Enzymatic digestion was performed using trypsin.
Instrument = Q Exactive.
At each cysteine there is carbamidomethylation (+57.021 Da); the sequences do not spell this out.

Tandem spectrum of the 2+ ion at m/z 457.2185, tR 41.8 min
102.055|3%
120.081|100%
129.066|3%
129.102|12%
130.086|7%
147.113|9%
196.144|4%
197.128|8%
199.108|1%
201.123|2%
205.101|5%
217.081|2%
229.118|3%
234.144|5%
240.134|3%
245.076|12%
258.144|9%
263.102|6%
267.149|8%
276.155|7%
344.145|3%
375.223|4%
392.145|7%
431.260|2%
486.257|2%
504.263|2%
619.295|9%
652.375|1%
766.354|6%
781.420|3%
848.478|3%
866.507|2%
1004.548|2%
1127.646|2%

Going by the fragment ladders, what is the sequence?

Precursor m/z 457.2185 at 2+ works out to 912.422 Da neutral mass.

y ions in order from the C-terminus, measured from water plus a proton (19.018):
y1 147.113: +128.095 = K
y2 276.155: +129.042 = E
y3 375.223: +99.068 = V
y4 504.263: +129.040 = E
y5 619.295: +115.032 = D
y6 766.354: +147.059 = F
From the last y ion to the whole peptide (MH+): 147.08 = F

Calculated mass 912.423 Da; matched peptide FFDEVEK.

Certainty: 99%
Assignments:
120.081,Imm-F
129.102,y1-H2O
245.076,int(DE)
258.144,y2-H2O
619.295,y5
147.113,y1
267.149,a2
276.155,y2
130.086,y1-NH3
392.145,int(FDE)
263.102,int(FD)
766.354,y6
375.223,y3
229.118,int(EV)
344.145,int(DEV)
102.055,Imm-E
217.081,int(DE-CO)
201.123,int(EV-CO)
504.263,y4
486.257,y4-H2O